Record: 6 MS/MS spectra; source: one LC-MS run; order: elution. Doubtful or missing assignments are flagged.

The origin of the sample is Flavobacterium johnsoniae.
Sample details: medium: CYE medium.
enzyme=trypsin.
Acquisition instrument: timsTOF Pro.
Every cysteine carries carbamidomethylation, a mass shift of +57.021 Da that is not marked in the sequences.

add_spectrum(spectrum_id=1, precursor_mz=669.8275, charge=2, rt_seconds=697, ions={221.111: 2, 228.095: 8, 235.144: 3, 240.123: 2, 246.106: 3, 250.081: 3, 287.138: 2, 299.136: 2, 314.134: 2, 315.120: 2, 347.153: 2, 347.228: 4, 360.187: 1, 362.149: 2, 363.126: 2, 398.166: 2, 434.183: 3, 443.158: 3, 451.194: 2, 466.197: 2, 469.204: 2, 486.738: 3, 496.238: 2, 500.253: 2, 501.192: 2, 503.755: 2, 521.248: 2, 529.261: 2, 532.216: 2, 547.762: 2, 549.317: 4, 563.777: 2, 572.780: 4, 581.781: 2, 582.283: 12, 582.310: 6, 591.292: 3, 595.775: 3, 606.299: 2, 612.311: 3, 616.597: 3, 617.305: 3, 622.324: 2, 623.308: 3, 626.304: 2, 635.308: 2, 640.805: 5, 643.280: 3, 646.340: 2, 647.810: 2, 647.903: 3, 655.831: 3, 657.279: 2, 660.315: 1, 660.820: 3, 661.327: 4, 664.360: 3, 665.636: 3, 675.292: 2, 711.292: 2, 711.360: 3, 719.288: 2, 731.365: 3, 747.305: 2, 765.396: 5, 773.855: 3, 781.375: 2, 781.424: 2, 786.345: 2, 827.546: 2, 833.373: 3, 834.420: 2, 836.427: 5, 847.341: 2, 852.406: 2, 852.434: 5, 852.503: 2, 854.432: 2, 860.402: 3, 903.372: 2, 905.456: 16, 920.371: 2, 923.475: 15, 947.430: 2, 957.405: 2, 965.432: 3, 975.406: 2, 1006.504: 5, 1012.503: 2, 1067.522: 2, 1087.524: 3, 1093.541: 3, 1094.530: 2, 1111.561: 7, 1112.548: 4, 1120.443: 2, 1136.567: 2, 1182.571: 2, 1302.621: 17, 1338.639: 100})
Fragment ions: 347.23 is y3 | 549.32 is y5 | 664.36 is y6 | 765.40 is y7 | 852.43 is y8 | 923.48 is y9 | 1006.50 is y10 | 503.76 is y10^2 | 1093.54 is y11 | 626.30 is y13^2 | 246.11 is b3 | 675.29 is b8 | 646.34 is y6-H2O | 834.42 is y8-H2O | 905.46 is y9-H2O | 581.78 is y12-H2O^2 | 582.28 is y12-NH3^2 | 617.31 is y13-H2O^2 | 228.10 is b3-H2O | 398.17 is b5-H2O | 469.20 is b6-H2O | 657.28 is b8-H2O | 660.82 is prec-H2O^2 | 1338.64 is prec | 661.33 is prec-H2O^2 M+1
Peptide: SASST[Dehydrated]ASTDTTLSK
Est. probability: 0.85
Modified residues: dehydration on T5
Order taken from the database: A2-S3, L12-K14

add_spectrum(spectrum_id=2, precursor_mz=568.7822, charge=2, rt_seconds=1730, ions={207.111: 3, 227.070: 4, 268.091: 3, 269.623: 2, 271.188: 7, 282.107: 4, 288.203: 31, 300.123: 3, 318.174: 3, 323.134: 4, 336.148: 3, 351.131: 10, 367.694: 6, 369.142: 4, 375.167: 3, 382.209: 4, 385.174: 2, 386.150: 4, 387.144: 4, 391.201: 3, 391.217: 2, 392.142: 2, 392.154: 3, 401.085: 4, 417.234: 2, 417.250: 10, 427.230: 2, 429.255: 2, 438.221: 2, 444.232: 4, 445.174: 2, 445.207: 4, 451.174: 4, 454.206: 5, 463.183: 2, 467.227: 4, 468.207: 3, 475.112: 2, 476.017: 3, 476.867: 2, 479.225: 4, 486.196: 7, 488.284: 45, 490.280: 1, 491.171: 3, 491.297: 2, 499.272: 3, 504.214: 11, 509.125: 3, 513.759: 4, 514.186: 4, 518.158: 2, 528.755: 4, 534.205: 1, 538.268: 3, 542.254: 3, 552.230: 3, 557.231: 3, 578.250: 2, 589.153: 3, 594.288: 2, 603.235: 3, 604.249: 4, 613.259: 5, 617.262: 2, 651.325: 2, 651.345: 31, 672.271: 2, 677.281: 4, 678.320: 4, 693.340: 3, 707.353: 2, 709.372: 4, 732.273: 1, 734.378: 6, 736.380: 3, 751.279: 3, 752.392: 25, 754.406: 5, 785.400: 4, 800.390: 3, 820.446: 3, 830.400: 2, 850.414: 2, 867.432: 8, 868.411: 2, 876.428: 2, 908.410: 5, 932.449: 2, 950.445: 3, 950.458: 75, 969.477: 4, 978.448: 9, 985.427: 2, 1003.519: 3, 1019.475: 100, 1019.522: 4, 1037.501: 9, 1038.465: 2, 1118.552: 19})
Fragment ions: 288.20 is y2 | 417.25 is y3 | 488.28 is y4 | 651.35 is y5 | 752.39 is y6 | 867.43 is y7 | 950.46 is y8 | 1037.50 is y9 | 385.17 is b4 | 734.38 is y6-H2O | 367.69 is y6-H2O^2 | 932.45 is y8-H2O | 467.23 is y8-NH3^2 | 1019.48 is y9-H2O | 468.21 is b5-H2O | 463.18 is internal T[Dehydrated]DTY
Peptide: VST[Dehydrated]DTYAEIR
Est. probability: 0.85
Modified residues: dehydration on T3
Order taken from the database: I9-R10

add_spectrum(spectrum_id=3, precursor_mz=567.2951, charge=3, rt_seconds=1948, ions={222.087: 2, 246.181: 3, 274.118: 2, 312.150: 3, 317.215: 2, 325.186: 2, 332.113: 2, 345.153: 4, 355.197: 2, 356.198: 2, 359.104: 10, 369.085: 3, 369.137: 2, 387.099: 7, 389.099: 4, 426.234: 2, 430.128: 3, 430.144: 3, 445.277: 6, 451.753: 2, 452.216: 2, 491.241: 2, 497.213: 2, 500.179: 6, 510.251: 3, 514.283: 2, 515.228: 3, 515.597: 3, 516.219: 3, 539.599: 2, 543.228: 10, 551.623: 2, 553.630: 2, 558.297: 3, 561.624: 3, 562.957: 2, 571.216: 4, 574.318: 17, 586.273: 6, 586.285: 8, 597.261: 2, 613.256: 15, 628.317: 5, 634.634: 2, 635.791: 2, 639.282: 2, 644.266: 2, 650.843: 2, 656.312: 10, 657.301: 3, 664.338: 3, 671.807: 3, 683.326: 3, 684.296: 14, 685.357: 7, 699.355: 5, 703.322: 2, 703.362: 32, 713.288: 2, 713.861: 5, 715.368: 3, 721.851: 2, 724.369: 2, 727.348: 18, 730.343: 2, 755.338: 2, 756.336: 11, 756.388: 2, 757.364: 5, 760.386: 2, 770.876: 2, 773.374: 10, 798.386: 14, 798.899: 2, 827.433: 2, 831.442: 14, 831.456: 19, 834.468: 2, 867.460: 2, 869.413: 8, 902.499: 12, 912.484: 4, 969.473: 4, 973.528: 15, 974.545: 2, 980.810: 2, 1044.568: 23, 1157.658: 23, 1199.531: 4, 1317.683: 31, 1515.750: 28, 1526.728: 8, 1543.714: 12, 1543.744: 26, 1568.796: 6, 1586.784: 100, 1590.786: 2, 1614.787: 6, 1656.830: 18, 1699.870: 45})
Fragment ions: 246.18 is y2 | 317.22 is y3 | 445.28 is y5 | 574.32 is y6 | 703.36 is y7 | 831.46 is y8 | 902.50 is y9 | 451.75 is y9^2 | 973.53 is y10 | 1044.57 is y11 | 1157.66 is y12 | 1317.68 is y13 | 1515.75 is y15 | 1586.78 is y16 | 543.23 is b5 | 656.31 is b6 | 727.35 is b7 | 798.39 is b8 | 869.41 is b9 | 685.36 is y7-H2O | 514.28 is y11-NH3^2 | 650.84 is y13-NH3^2 | 1568.80 is y16-H2O | 683.33 is b14-H2O^2 | 515.23 is a5 | 699.36 is a7 | 561.62 is prec-NH3^3 | 1699.87 is prec | 359.10 is internal S[Dehydrated]EC
Peptide: LAS[Dehydrated]ECLAAAKEEGAAVK
Est. probability: 0.55
Other contenders: LASE[Dehydrated]CLAAAKEEGAAVK (prob. 0.35)
Same sequence; the site is what is uncertain.

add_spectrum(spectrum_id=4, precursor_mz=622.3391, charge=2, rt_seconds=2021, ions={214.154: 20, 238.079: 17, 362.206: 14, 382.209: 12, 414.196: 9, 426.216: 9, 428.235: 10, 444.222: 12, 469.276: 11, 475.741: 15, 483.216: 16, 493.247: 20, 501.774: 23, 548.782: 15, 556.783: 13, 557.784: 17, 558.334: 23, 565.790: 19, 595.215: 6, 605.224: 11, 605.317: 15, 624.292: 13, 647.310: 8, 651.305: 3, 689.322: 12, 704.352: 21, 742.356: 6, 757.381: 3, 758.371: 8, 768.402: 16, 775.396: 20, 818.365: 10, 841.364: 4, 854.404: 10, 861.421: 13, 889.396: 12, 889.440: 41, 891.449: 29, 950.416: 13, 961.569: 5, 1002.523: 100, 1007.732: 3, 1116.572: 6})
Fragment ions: 362.21 is y3 | 704.35 is y6 | 775.40 is y7 | 889.44 is y8 | 1002.52 is y9 | 501.77 is y9^2 | 565.79 is y10^2 | 469.28 is b4 | 757.38 is y7-H2O | 758.37 is y7-NH3 | 493.25 is y9-NH3^2 | 556.78 is y10-H2O^2 | 214.15 is a2 | 414.20 is internal ANN[Deamidated]I
Peptide: IQLNANN[Deamidated]ITNK
Est. probability: 0.50
Other contenders: IQLNAN[Deamidated]NITNK (prob. 0.25); IQLNANNITN[Deamidated]K (prob. 0.20)
Same sequence; the site is what is uncertain.

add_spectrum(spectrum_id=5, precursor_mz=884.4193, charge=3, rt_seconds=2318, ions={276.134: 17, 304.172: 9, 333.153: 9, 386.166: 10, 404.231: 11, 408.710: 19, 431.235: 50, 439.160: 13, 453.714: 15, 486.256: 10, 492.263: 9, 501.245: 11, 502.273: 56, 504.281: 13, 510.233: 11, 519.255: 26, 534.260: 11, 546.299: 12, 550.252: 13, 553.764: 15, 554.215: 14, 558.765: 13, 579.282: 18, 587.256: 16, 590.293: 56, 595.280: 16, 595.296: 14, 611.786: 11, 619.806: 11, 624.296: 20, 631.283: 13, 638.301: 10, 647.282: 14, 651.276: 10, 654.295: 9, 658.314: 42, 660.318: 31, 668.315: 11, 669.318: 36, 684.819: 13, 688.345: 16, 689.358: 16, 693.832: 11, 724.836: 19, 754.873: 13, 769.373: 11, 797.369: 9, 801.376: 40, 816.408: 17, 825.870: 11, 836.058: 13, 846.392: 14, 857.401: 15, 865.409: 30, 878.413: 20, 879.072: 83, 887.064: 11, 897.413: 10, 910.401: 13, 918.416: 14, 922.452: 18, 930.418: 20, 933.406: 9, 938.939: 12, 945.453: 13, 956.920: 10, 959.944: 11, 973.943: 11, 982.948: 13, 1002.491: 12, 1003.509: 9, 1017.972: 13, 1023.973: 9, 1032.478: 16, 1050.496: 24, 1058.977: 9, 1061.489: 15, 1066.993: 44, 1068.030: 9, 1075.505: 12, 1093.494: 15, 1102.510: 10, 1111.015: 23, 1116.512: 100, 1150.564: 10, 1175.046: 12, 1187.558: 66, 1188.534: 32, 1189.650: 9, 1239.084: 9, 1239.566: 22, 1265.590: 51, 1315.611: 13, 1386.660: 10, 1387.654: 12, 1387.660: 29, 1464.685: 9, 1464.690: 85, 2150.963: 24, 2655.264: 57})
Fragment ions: 431.24 is y3 | 502.27 is y4 | 688.35 is y5 | 816.41 is y6 | 408.71 is y6^2 | 945.45 is y7 | 1002.49 is y8 | 1116.51 is y9 | 558.77 is y9^2 | 1187.56 is y10 | 1315.61 is y11 | 658.31 is y11^2 | 1386.66 is y12 | 693.83 is y12^2 | 801.38 is y14^2 | 865.41 is y15^2 | 938.94 is y16^2 | 1066.99 is y19^2 | 1188.53 is y21^2 | 404.23 is b3 | 519.26 is b4 | 590.29 is b5 | 922.45 is b8 | 1050.50 is b9 | 1265.59 is b11 | 1464.69 is b13 | 918.42 is b17^2 | 1075.51 is b19^2 | 1111.02 is b20^2 | 1175.05 is b21^2 | 1239.08 is b22^2 | 550.25 is y9-NH3^2 | 930.42 is y16-NH3^2 | 501.25 is b4-H2O | 1032.48 is b9-H2O | 624.30 is b11-H2O^2 | 973.94 is b18-NH3^2 | 1102.51 is b20-NH3^2 | 878.41 is prec-H2O^3 | 276.13 is internal FQ | 386.17 is internal QDAA | 1387.65 is y12 M+1
Peptide: FKQDAANFQSQAQANGQ[Deamidated]QWAQQR
Est. probability: 0.98
Modified residues: deamidation on Q17
Order taken from the database: F1-K2, A6-N7, S10-Q11

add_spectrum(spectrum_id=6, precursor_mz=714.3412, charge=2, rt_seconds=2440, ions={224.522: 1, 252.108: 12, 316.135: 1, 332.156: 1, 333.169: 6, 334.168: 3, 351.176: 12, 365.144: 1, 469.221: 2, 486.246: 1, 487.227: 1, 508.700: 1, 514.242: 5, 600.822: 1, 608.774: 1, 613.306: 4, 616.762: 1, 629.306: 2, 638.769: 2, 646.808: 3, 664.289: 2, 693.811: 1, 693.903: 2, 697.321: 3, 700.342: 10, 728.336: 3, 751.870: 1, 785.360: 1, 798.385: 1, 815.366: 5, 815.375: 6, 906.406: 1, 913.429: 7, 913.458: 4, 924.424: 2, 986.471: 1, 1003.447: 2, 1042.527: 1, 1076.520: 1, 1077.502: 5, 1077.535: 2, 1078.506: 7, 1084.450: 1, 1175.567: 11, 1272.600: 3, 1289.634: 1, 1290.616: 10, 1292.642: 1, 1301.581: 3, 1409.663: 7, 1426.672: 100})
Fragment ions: 629.31 is y5 | 700.34 is y6 | 815.37 is y7 | 1077.50 is y9 | 1290.62 is y11 | 252.11 is b2 | 351.18 is b3 | 514.24 is b4 | 613.31 is b5 | 728.34 is b6 | 1003.45 is b9 | 1272.60 is y11-H2O | 333.17 is b3-H2O | 486.25 is a4 | 1078.51 is y9 M+1
Peptide: HNVYVN[Deamidated]AGFYSR
Est. probability: 0.98
Modified residues: deamidation on N6
Order taken from the database: G8-F9, Y10-R12